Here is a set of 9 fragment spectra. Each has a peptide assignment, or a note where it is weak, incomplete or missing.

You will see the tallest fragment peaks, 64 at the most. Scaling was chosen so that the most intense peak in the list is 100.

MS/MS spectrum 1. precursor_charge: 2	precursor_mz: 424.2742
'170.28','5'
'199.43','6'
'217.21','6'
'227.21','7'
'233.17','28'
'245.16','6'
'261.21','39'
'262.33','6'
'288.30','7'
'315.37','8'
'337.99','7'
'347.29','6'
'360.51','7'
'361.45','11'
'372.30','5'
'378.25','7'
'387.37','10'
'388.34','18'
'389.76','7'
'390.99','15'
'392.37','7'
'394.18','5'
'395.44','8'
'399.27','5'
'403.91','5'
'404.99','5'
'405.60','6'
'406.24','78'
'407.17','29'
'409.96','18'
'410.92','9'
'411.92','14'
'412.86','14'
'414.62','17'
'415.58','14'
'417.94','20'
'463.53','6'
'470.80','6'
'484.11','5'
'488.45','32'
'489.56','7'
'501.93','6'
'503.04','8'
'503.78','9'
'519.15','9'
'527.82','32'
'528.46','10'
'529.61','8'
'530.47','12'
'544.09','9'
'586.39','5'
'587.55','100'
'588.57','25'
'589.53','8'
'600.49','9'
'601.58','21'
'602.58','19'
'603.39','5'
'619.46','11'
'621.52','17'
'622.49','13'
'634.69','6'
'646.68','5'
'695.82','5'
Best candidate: FLVTVIR
ID confidence: 0.85
Assignments: 233.17 [a2]; 261.21 [b2]; 288.30 [y2]; 360.51 [b3]; 387.37 [y3]; 488.45 [y4]; 489.56 [y4 13C]; 587.55 [y5]; 588.57 [y5 13C]

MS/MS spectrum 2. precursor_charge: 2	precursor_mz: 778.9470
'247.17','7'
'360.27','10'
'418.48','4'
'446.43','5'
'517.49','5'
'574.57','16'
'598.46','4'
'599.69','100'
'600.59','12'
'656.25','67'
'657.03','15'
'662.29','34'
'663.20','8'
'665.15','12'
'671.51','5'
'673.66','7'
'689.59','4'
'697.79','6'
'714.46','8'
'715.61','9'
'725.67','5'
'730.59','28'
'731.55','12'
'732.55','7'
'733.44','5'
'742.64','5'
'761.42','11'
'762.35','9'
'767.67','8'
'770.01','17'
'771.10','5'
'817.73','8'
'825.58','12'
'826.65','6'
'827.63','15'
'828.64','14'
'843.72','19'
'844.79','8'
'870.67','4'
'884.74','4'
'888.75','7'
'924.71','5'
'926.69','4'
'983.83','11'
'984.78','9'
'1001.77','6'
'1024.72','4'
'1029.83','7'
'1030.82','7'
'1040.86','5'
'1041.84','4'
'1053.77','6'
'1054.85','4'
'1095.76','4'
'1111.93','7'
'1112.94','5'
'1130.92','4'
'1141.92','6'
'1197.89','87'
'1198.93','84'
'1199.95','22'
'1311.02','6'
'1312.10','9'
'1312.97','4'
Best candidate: FVLPAWLGVGAGLEK
ID confidence: 0.99
Assignments: 247.17 [b2]; 360.27 [b3]; 446.43 [y4]; 517.49 [y5]; 574.57 [y6]; 599.69 [y12^2]; 656.25 [y13^2]; 673.66 [y7]; 714.46 [b6]; 730.59 [y8]; 731.55 [y8 13C]; 770.01 [precursor-H2O^2]; 825.58 [y9-H2O]; 827.63 [b7]; 843.72 [y9]; 844.79 [y9 13C]; 884.74 [b8]; 983.83 [b9]; 984.78 [b9 13C]; 1029.83 [y10]; 1040.86 [b10]; 1111.93 [b11]; 1112.94 [b11 13C]; 1197.89 [y12]; 1311.02 [y13]

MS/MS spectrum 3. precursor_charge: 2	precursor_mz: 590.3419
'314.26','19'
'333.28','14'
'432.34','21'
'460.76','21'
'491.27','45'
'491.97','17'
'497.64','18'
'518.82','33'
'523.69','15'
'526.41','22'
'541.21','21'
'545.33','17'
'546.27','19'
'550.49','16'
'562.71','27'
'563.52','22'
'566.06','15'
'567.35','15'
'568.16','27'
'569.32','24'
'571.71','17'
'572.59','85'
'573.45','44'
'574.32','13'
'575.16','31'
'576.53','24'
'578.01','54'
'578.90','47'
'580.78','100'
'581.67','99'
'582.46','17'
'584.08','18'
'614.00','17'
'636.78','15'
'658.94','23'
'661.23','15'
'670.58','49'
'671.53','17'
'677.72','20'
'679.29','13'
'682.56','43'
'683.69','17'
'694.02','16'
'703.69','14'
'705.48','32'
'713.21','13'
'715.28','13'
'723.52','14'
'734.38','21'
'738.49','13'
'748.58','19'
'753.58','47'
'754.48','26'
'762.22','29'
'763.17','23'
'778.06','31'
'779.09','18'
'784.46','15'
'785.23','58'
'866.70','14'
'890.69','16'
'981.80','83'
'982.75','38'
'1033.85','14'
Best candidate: VVDLAHLVADK
ID confidence: 0.99
Assignments: 314.26 [b3]; 333.28 [y3]; 432.34 [y4]; 491.27 [y9^2]; 541.21 [y10^2]; 545.33 [y5]; 682.56 [y6]; 683.69 [y6 13C]; 748.58 [b7]; 753.58 [y7]; 754.48 [y7 13C]; 866.70 [y8]; 981.80 [y9]; 982.75 [y9 13C]; 1033.85 [b10]

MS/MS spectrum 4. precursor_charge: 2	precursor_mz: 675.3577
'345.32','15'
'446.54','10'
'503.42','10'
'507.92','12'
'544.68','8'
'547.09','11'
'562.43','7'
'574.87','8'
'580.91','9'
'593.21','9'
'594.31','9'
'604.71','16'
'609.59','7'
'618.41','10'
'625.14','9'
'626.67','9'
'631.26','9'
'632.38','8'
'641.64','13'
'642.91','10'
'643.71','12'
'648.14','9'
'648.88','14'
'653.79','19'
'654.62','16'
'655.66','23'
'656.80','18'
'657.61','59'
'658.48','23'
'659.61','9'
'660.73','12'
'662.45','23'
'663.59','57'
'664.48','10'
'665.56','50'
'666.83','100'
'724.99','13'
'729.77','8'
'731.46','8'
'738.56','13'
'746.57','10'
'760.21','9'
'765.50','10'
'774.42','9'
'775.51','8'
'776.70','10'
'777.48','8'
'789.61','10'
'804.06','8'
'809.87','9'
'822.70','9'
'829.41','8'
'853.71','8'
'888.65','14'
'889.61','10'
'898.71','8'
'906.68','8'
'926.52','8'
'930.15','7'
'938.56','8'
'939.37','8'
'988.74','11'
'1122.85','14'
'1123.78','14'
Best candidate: INSFNVASATPTK
ID confidence: 0.98
Assignments: 345.32 [y3]; 446.54 [y4]; 657.61 [b6-H2O]; 658.48 [b6-H2O 13C]; 666.83 [precursor-H2O^2]; 746.57 [b7]; 774.42 [y8]; 888.65 [y9]; 889.61 [y9 13C]; 988.74 [b10-NH3]; 1122.85 [y11]

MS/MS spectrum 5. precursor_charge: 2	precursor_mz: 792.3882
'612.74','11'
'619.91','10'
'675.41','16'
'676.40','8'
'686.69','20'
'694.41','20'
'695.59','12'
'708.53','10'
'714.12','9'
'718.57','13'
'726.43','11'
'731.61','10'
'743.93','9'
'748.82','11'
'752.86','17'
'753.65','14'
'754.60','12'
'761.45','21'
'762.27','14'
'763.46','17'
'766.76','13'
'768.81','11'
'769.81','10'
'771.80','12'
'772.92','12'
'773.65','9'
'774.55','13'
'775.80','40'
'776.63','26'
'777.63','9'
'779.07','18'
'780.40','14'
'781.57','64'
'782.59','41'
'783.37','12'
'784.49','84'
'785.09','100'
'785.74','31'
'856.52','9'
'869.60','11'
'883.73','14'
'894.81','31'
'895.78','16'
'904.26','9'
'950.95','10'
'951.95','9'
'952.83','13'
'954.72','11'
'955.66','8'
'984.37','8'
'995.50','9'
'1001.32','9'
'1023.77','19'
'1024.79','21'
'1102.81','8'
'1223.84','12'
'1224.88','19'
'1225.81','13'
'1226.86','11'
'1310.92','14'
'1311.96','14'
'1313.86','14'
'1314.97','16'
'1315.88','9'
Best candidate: VNM[Oxidation]PPGPPFFPDPR
ID confidence: 0.60
Assignments: none

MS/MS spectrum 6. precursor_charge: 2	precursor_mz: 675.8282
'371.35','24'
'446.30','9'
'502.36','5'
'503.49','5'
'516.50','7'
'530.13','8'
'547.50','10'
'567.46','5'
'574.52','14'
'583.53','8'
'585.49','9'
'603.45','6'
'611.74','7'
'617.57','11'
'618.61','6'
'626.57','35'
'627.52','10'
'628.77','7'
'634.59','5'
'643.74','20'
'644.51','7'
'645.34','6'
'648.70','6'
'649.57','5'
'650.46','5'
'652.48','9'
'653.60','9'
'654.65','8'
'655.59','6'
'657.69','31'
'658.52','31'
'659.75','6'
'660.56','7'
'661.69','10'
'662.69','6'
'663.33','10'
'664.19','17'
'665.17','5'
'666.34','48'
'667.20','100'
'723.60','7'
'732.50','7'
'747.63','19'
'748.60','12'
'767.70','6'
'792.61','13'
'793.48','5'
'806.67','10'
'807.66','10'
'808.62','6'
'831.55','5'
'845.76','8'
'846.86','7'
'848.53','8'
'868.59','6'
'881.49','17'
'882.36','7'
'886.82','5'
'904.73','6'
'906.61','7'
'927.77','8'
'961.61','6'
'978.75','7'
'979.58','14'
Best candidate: ETAAWAM[Oxidation]ATINR
ID confidence: 0.90
Assignments: 503.49 [y4]; 574.52 [y5]; 667.20 [precursor-H2O^2]; 792.61 [y7]; 793.48 [y7 13C]; 848.53 [b8]

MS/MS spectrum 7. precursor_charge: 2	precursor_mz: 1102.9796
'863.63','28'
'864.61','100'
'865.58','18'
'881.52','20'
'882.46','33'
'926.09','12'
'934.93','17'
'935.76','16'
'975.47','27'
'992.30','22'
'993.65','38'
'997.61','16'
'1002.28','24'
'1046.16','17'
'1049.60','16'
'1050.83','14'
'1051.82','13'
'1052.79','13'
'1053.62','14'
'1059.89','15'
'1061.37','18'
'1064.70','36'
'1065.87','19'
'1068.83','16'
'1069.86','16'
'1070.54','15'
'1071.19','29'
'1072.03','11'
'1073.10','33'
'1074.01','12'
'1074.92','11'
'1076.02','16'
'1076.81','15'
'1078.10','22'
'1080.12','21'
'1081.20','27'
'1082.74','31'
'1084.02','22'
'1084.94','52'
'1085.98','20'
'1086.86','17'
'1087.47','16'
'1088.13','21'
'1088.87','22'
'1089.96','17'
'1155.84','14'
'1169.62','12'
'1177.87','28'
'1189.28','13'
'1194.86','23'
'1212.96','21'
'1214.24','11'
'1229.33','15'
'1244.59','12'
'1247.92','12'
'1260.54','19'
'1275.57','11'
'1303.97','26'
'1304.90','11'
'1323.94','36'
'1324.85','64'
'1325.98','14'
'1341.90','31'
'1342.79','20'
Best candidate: YEGTDTTIM[Oxidation]IAEPEDGDFGK
ID confidence: 0.90
Assignments: 863.63 [b8-H2O]; 864.61 [y8]; 865.58 [y8 13C]; 993.65 [y9]; 1064.70 [y10]; 1065.87 [y10 13C]; 1177.87 [y11]; 1324.85 [y12]; 1325.98 [y12 13C]; 1341.90 [b12]; 1342.79 [b12 13C]

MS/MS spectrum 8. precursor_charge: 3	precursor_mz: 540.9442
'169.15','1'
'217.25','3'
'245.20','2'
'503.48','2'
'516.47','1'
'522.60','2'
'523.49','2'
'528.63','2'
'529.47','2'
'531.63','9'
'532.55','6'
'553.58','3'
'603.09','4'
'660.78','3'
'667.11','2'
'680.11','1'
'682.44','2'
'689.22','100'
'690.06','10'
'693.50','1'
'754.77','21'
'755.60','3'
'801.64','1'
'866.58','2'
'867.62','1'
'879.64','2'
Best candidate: IMGDVNRPTYDAIR
ID confidence: 0.90
Assignments: 217.25 [a2]; 245.20 [b2]; 553.58 [y9^2]; 603.09 [y10^2]; 660.78 [y11^2]; 689.22 [y12^2]; 754.77 [y13^2]

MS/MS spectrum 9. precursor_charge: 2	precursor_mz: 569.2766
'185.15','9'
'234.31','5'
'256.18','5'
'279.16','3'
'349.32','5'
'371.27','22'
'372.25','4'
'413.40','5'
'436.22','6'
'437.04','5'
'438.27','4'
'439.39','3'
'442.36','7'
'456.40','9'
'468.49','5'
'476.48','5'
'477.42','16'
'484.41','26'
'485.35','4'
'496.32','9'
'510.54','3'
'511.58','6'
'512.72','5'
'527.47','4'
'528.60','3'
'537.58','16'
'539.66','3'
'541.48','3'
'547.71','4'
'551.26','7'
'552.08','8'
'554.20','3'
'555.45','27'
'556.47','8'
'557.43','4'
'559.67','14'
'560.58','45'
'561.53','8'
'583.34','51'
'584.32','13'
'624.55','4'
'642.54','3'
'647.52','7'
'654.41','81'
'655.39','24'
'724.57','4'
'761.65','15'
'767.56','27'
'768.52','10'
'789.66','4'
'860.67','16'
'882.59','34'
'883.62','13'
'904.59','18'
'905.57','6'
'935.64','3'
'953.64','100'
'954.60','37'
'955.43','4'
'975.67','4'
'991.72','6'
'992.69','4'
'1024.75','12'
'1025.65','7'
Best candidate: IAADLASM[Oxidation]DSK
ID confidence: 0.99
Assignments: 185.15 [b2]; 234.31 [y2]; 256.18 [b3]; 349.32 [y3]; 371.27 [b4]; 372.25 [b4 13C]; 456.40 [a5]; 477.42 [y9^2]; 484.41 [b5]; 485.35 [b5 13C]; 496.32 [y4]; 527.47 [a6]; 537.58 [b6-H2O]; 555.45 [b6]; 556.47 [b6 13C]; 560.58 [precursor-H2O^2]; 583.34 [y5]; 584.32 [y5 13C]; 624.55 [b7-H2O]; 642.54 [b7]; 654.41 [y6]; 655.39 [y6 13C]; 767.56 [y7]; 768.52 [y7 13C]; 789.66 [b8]; 882.59 [y8]; 883.62 [y8 13C]; 904.59 [b9]; 905.57 [b9 13C]; 935.64 [y9-H2O]; 953.64 [y9]; 954.60 [y9 13C]; 991.72 [b10]; 992.69 [b10 13C]; 1024.75 [y10]; 1025.65 [y10 13C]

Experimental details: Sample organism: Selaginella moellendorffii. The proteins were cleaved with trypsin. Which instrument? Orbitrap Fusion Lumos. Expect fragment mass errors of up to 0.5 m/z.